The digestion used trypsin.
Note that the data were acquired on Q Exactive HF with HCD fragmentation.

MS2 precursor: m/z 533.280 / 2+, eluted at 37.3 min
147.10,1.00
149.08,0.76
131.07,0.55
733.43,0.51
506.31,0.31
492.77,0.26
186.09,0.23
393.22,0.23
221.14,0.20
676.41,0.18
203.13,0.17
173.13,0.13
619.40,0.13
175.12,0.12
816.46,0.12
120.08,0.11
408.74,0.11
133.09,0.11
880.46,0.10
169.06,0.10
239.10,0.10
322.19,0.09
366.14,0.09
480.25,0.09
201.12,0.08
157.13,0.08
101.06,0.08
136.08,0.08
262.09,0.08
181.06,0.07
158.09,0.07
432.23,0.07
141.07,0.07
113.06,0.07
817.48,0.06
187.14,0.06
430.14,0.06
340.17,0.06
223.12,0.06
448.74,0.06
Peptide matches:
1. ANM(+15.99)GGILAFR (confident)
PTMs: oxidation on M3
Formula: C46H76N14O13S
Calculated monoisotopic mass: 1064.5437 Da
Backbone bonds with an ion: 8 of 9
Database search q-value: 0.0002
Observed mass: 1064.545 Da
Labelled peaks: {"120.08": "imm. F", "158.09": "a2", "169.06": "b2-NH3", "175.12": "y1", "186.09": "b2", "262.09": "int. M(+15.99)GG", "322.19": "y2", "393.22": "y3", "430.14": "b5-NH3", "432.23": "y8-NH3++", "506.31": "y4", "619.40": "y5", "676.41": "y6", "733.43": "y7", "880.46": "y8"}